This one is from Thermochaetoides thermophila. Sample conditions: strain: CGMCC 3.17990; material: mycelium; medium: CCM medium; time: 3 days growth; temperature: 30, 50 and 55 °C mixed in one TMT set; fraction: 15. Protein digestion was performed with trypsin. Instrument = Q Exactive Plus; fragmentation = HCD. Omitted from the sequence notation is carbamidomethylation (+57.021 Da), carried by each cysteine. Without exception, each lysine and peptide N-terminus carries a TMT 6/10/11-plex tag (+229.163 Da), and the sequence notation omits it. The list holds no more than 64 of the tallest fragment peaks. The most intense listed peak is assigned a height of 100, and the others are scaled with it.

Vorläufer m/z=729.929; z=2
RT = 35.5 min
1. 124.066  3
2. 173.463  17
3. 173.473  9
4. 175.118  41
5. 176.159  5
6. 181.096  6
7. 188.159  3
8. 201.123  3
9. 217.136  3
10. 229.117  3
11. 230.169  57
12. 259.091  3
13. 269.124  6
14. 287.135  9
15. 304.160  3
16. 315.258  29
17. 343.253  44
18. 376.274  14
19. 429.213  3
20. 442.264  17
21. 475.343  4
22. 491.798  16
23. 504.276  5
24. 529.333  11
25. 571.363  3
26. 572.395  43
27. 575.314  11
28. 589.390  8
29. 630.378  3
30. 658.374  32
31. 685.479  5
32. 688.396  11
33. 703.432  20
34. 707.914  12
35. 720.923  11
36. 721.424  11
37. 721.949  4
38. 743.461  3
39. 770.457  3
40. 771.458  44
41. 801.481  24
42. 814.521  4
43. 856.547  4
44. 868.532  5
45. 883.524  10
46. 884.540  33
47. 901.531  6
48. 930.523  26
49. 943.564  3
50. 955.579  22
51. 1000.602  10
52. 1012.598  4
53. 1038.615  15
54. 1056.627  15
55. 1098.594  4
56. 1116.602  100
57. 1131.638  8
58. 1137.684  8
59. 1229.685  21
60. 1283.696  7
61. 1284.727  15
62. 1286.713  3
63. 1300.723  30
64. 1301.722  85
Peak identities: y1 +R = 175.12; y2 +E = 304.16; y4 +TV = 504.28; y5 +A = 575.31; y6 +I = 688.40; y7 +L = 801.48; y8 +E = 930.52; y9 +W = 1116.60; b1 +I = 343.25; b2 +W = 529.33; b3 +E = 658.37; b4 +L = 771.46; b5 +I = 884.54; b6 +A = 955.58; b7 +T = 1056.63; b9 +VE = 1284.73; y2-NH3 = 287.14; y9-H2O = 1098.59; b7-H2O = 1038.62; b8-H2O = 1137.68; a1 = 315.26; a3 = 630.38; a4 = 743.46; a5 = 856.55; prec-H2O++ = 720.92; internal TV = 201.12; internal VE = 229.12; internal WEL = 429.21; cleaved tag = 230.17; prec-H2O++ isotope = 721.42
Plausible peptides: {"IWELIATVER": 0.99}
PTMs: only the fixed ones
Elemental formula: C65[13C]4H112N15[15N]O18
Theoretical neutral mass: 1457.8445 Da
Explained intensity: 60%
Backbone bonds with an ion: 9 of 9
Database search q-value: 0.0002
From protein: Thioesterase-like protein (CTHT_0068520, G0SH33)
Observed mass: 1457.843 Da
Order not fixed by the main ion series: none